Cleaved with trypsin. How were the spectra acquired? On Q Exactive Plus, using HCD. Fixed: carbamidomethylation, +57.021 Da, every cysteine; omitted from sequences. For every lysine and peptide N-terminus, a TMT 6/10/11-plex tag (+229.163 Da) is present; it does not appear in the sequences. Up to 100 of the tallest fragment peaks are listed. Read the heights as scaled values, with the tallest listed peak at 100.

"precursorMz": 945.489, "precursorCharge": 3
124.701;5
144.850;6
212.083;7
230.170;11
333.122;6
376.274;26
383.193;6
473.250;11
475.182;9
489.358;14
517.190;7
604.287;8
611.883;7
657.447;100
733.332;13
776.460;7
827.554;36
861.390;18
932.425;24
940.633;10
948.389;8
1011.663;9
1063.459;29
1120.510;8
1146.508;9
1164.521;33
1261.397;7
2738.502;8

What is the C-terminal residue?
K, lysine.

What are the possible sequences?
QDMEQAMTPTEM(ox)ANALGLPALK (confidence 99%)

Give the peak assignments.
230.170 tag ion
333.122 internal-M(ox)AN
376.274 y1
473.250 b2
475.182 internal-PTEM(ox)
489.358 y2
604.287 b3
657.447 y4
733.332 b4
827.554 y6
861.390 b5
932.425 b6
940.633 y7
1011.663 y8
1063.459 b7
1146.508 b8-H2O
1164.521 b8

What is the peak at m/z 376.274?
The peak at m/z 376.274 is assigned to y1, which represents the last residue (K), charge 1+.

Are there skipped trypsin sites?
None present.

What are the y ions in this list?
y1, y2, y4, y6, y7 and y8.

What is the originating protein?
ADP ribosylation factor like GTPase 1 (ARL1, A0A8V0YC61), residues 190 to 211.